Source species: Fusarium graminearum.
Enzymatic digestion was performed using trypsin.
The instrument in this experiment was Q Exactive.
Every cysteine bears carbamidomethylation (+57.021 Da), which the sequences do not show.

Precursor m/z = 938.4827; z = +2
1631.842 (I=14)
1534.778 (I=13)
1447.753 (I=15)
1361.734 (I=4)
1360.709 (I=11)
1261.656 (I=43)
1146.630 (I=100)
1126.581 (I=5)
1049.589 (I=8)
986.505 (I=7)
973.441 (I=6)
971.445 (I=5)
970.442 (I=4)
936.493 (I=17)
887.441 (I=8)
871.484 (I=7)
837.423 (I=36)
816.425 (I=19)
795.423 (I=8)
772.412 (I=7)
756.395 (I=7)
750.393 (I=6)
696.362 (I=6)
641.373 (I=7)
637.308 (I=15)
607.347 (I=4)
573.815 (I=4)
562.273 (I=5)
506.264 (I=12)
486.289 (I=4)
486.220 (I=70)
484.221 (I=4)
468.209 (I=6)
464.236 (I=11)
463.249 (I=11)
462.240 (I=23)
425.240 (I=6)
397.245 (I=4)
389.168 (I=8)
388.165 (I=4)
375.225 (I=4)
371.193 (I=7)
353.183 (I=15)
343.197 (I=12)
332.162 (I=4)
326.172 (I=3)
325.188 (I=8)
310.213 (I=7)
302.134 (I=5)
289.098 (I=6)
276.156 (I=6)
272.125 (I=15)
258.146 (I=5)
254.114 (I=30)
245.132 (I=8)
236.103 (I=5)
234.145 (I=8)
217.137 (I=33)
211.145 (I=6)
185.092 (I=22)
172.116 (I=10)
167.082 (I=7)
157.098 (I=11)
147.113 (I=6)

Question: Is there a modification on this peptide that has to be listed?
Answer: No modifications to list.

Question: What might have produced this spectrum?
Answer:
1. MLPSSVDPLVSLMMVEK, confident, 99%

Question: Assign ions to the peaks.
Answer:
147.113	y1
157.098	int. PS-CO
167.082	int. PS-H2O
185.092	int. PS
211.145	int. LP
217.137	a2
245.132	b2
254.114	int. PSS-H2O
258.146	y2-H2O
272.125	int. PSS
276.156	y2
302.134	int. SVD
310.213	int. PLV
326.172	int. DPL
332.162	int. SLM
371.193	int. PSSV
375.225	y3
389.168	int. SSVD
397.245	int. PLVS
425.240	int. VDPL
486.220	int. PSSVD
506.264	y4
573.815	y10++
637.308	y5
641.373	int. PLVSLM
750.393	y6
816.425	y15++
837.423	y7
936.493	y8
1126.581	b11
1146.630	y10
1261.656	y11
1360.709	y12
1447.753	y13
1534.778	y14
1631.842	y15